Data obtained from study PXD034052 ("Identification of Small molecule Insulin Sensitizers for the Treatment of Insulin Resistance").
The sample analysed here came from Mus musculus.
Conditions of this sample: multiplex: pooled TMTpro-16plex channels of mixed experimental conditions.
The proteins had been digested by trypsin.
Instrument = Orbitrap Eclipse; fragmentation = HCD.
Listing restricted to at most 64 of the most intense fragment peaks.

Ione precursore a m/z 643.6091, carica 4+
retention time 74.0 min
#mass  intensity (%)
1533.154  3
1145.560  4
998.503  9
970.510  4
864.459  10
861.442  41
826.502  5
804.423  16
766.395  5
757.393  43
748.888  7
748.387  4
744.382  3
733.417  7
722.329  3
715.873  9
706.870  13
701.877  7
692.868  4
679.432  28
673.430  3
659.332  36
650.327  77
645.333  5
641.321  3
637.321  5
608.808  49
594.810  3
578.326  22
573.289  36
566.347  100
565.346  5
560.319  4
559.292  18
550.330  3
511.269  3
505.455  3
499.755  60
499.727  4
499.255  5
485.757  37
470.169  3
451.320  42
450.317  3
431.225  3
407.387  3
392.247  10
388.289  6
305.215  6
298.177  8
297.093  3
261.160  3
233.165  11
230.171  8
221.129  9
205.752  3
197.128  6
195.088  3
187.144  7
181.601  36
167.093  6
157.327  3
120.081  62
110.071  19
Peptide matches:
1. [+304.2071]-SWPEGHFATITLTFIDK[+304.2071] - 99%
Formula: C109[13C]14H185N23[15N]4O32
Calculated mass: 2570.4030 Da
Error: +1.7 ppm
Backbone bonds with an ion: 14 of 16
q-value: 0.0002
Protein: Activator of 90 kDa heat shock protein ATPase homolog 1 (Ahsa1, Q8BK64)
Residues: 278-294
Protein's organism: Mus musculus
Neutral mass: 2570.407 Da
Order taken from the database: P3-E4, L12-T13
Fragment matches:
* 451.32 = y1
* 566.35 = y2
* 679.43 = y3
* 826.50 = y4
* 392.25 = b1
* 578.33 = b2
* 804.42 = b4
* 861.44 = b5
* 998.50 = b6
* 499.76 = b6^2+
* 573.29 = b7^2+
* 608.81 = b8^2+
* 659.33 = b9^2+
* 715.87 = b10^2+
* 766.40 = b11^2+
* 560.32 = b2-18
* 650.33 = b9-18^2+
* 706.87 = b10-18^2+
* 757.39 = b11-18^2+
* 864.46 = b13-18^2+
* 550.33 = a2
* 970.51 = a6
* 167.09 = GH-28 internal
* 195.09 = GH internal
* 233.17 = FI-28 internal
* 261.16 = FI internal
* 110.07 = Imm-H
* 120.08 = Imm-F
* 305.22 = intact tag